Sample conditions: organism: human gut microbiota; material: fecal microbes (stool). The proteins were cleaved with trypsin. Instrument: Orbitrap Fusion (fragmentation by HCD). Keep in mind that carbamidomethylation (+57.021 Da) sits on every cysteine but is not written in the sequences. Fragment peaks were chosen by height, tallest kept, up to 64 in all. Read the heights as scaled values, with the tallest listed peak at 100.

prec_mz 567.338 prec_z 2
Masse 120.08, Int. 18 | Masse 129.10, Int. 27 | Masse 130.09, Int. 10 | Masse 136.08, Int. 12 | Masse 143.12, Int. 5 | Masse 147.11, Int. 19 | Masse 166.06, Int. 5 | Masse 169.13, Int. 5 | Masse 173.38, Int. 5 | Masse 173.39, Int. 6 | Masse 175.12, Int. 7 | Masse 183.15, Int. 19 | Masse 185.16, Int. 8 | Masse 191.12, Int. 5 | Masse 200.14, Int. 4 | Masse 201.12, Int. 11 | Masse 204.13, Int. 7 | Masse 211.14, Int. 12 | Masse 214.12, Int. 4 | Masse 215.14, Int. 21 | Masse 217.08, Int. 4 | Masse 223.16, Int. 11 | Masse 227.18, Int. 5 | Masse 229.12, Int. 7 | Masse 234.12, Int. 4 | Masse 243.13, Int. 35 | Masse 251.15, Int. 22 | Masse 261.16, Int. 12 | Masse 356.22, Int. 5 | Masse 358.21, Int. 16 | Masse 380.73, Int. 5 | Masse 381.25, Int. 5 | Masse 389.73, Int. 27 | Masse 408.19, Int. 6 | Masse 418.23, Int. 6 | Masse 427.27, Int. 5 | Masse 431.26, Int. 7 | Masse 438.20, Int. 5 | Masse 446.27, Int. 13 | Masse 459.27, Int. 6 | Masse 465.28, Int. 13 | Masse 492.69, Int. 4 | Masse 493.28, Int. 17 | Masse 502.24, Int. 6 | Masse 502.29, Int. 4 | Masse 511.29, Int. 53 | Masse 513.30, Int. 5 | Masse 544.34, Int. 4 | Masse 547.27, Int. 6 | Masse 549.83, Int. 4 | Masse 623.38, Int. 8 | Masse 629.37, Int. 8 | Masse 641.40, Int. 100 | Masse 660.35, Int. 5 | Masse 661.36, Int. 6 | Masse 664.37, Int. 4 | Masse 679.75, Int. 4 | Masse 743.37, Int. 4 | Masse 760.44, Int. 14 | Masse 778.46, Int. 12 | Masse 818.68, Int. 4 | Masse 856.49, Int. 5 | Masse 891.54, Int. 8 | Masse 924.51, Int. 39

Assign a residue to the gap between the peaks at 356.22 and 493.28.
A gap of 137.06 fits histidine (H), residue mass 137.06.

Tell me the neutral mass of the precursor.
It comes to 1132.661 Da, via (m/z − 1.00728) × 2.

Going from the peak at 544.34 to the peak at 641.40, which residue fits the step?
The spacing of 97.06 matches proline (P), whose residue mass is 97.05.

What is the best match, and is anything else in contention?
LEIHPLGIGGK, probability 99%

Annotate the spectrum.
  129.10 y1-H2O
  130.09 y1-NH3
  147.11 y1
  183.15 internal PL-CO
  204.13 y2
  211.14 internal PL
  215.14 a2
  223.16 internal IH-CO
  243.13 b2
  251.15 internal IH
  261.16 y3
  356.22 b3
  381.25 internal PLGI
  389.73 y8++
  431.26 y5
  446.27 y9++
  465.28 a4
  493.28 b4
  502.29 y10-NH3++
  544.34 y6
  641.40 y7
  760.44 b7
  778.46 y8
  891.54 y9

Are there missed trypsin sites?
There are none.